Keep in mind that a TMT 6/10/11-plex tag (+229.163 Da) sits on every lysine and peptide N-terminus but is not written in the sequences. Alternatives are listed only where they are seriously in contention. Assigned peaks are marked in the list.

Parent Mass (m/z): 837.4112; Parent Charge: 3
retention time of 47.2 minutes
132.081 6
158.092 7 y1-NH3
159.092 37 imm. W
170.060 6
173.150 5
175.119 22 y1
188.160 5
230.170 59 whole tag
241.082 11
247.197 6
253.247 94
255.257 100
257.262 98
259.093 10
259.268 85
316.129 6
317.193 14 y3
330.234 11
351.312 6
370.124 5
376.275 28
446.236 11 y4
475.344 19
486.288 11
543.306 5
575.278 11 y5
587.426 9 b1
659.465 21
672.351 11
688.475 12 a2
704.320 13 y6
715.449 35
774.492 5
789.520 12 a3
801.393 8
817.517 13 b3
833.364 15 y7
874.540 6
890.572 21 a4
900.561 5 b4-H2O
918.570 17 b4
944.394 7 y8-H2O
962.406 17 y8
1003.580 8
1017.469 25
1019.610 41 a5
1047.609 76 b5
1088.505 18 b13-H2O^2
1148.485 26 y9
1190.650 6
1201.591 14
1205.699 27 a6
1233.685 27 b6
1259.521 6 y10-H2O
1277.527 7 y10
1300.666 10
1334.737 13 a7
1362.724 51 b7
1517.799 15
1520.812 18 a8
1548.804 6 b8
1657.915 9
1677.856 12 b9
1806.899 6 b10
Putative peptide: KETTEWEWEEEEEAAR - confident
Chemical formula: C104[13C]8H166N24[15N]2O39
Share of listed intensity explained: 48%
Bonds covered: 13 of 15
Taxon: Pisum sativum
Precursor neutral mass: 2509.212 Da

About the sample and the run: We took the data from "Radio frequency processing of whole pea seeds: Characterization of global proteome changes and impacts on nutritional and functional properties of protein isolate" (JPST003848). Species sampled: Lathyrus oleraceus subsp. oleraceus. Sample details: material: seed protein isolate. The protease here was trypsin. The instrument in this experiment was Q Exactive.